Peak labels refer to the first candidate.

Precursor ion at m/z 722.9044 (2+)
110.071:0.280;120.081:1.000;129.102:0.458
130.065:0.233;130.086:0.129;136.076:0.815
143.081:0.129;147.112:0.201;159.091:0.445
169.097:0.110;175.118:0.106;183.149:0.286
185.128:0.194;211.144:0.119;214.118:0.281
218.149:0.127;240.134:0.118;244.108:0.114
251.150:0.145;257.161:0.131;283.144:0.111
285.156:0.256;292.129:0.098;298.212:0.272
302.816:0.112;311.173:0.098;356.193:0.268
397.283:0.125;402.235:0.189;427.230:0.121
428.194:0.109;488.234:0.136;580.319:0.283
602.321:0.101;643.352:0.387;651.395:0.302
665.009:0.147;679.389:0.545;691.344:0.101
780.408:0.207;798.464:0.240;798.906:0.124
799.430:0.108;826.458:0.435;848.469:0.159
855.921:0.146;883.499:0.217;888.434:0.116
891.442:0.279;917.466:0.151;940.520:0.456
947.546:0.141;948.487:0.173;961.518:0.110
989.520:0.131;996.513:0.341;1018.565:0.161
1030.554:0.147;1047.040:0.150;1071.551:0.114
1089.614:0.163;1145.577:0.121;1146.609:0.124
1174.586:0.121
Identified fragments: 147.11 (y1 +K), 848.47 (y8), 947.55 (y9 +V), 1018.57 (y10 +A), 1089.61 (y11 +A), 143.08 (b2 +AA), 214.12 (b3 +A), 285.16 (b4 +A), 356.19 (b5 +A), 427.23 (b6 +A), 129.10 (y1-H2O), 130.09 (y1-NH3), 643.35 (y14-NH3 2+), 257.16 (a4)
Best match: AAAAAAAVSLTVAETK (confidence 99%)
Formula: C62H109N17O22 | Calculated monoisotopic mass: 1443.7933 Da | Matched intensity: 22% | Cleavages seen: 8 of 15 | Protein: Agenet-like domain-containing protein (Fxr2, Q3TA75) | Position in protein: 35-50 | Taxon: Mus musculus | Neutral mass: 1443.794 Da | Stretches of unproven order: S9-T15

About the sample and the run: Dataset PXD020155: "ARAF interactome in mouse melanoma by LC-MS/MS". This sample is of Mus musculus origin. Experimental condition: strain: NRAS-mutated mouse melanoma cells; material: cultured melanoma cells; medium: HAM F-12 with 10% fetal bovine serum; extract: anti-ARAF immunoprecipitation, on-bead tryptic digest. Proteolysis: trypsin. How were the spectra acquired? On Q Exactive HF-X, using HCD.